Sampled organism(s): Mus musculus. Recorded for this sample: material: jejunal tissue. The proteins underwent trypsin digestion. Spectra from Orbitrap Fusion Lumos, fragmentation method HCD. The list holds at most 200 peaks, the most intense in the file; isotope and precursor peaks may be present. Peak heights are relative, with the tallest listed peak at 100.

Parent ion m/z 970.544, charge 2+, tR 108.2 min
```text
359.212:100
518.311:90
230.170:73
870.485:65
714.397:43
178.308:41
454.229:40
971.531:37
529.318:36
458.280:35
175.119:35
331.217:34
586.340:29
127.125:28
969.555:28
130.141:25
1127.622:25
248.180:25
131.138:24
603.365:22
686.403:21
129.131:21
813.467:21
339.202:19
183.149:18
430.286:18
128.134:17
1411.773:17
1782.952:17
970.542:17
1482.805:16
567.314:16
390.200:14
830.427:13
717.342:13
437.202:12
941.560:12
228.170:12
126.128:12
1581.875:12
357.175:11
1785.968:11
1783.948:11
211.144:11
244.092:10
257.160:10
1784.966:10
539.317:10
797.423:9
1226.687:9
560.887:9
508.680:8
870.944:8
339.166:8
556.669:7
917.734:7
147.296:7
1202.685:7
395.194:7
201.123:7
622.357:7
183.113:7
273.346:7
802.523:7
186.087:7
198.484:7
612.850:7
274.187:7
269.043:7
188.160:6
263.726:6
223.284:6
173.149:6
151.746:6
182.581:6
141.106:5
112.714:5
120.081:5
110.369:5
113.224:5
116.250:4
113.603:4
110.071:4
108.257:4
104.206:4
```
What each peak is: 126.13: tag reporter, 127.13: tag reporter, 128.13: tag reporter, 129.13: tag reporter, 130.14: tag reporter, 131.14: tag reporter, 175.12: y1, 183.15: int. PL-CO, 186.09: int. GQ, 211.14: int. PL, 230.17: tag ion, 244.09: int. QD, 257.16: y2-NH3, 274.19: y2, 331.22: a1, 339.20: int. PLQ, 357.18: int. LQD, 359.21: b1, 430.29: a2, 454.23: int. PLQD, 458.28: b2, 518.31: y4, 529.32: b3, 567.31: int. PLQDL, 586.34: b4, 686.40: a5, 714.40: b5, 813.47: b6, 870.49: b7, 970.54: parent++, 1127.62: y10, 1226.69: y11, 1411.77: y13, 1482.81: y14, 1581.88: y15
Candidate: [+229.1629]-EVAGQVGVPLQDLMVR (confidence 99%)
Calculated mass: 1939.0764 Da
Share of listed intensity explained: 66%
Bonds covered: 10 of 15
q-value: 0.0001
Residues the ladder does not order: V8-D12, L13-M14